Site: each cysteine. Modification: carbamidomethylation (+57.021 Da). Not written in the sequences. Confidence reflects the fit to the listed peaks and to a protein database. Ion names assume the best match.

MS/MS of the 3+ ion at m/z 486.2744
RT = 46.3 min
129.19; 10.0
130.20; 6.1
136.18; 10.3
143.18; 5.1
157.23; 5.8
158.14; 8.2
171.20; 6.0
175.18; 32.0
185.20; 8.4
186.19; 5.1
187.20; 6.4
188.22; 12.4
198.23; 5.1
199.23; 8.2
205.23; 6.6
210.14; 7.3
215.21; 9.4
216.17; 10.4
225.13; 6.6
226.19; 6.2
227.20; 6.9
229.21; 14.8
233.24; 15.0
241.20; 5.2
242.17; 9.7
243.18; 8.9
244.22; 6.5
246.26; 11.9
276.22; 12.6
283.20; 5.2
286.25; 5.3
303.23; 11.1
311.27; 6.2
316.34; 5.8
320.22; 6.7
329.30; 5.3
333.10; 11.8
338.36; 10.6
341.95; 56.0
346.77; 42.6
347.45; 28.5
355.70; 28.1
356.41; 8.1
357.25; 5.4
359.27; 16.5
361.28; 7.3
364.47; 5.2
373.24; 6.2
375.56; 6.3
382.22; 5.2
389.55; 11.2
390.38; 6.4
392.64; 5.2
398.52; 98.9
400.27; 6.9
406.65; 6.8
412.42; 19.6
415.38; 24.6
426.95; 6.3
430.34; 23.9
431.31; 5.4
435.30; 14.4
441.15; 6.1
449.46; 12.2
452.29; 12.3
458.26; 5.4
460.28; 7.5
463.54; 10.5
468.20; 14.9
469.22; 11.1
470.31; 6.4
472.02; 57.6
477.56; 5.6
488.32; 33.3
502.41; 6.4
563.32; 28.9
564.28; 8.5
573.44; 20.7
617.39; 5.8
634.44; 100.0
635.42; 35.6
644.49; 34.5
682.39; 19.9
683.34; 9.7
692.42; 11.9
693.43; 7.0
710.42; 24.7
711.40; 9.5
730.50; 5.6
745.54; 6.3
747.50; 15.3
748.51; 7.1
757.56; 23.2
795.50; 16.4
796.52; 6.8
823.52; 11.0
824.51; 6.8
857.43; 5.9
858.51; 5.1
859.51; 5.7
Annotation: 158.14 = y1-17; 175.18 = y1; 229.21 = y2-17; 246.26 = y2; 303.23 = b2-17; 320.22 = b2; 341.95 = y9^3+; 355.70 = b5^2+; 359.27 = y3; 412.42 = b6^2+; 430.34 = y4; 431.31 = y4 iso1; 435.30 = b3; 563.32 = b4; 564.28 = b4 iso1; 634.44 = y6; 635.42 = y6 iso1; 682.39 = a5; 692.42 = b5-18; 710.42 = b5; 711.40 = b5 iso1; 747.50 = y7; 748.51 = y7 iso1; 823.52 = b6; 824.51 = b6 iso1
Hits:
1) YRDKFLFGAIAR: firm
PTMs: none | Chemical formula: C69H105N19O16 | Calculated mass: 1455.7987 Da | Precursor error: +1.9 ppm | Cleavages seen: 9 of 11 | Order taken from the database: Y1-R2, F7-G8

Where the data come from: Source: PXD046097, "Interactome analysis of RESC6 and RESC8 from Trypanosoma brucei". The origin of the sample is Trypanosoma brucei. Recorded for this sample: strain: procyclic form 29-13; material: mitochondrial extract; extract: streptavidin pulldown of biotinylated proteins; genotype: RESC6-TurboID, RESC14 RNAi. Proteolysis: trypsin. MS/MS on Orbitrap Fusion Lumos, fragmentation by HCD. Low-resolution MS/MS; allow 0.5 m/z on fragment masses.